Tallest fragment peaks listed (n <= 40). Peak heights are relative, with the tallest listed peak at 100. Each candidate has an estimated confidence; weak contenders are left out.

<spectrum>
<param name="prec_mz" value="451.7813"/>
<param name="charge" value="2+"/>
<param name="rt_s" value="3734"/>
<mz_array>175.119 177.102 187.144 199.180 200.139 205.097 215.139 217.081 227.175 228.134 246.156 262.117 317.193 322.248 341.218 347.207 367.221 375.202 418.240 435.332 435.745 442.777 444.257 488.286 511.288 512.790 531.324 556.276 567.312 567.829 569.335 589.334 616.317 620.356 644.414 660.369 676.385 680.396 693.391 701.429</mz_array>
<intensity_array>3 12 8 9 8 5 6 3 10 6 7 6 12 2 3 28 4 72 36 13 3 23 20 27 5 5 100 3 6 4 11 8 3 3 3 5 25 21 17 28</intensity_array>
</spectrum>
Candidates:
  ILSLIESK (low, 60%)
Precursor neutral mass: 901.548 Da
Labelled peaks: 199.180 is a(2), 227.175 is b(2), 442.777 is prec-H2O²⁺, 676.385 is y(6)

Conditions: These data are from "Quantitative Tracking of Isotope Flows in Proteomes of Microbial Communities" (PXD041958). Experimental condition: organism: acid mine drainage microbial community; material: biofilm; time: time point 0; setting: laboratory bioreactor, 40 °C, aerobic. Cleaved with trypsin. The mass spectrometer used was LTQ Orbitrap Velos, with CID as the fragmentation method.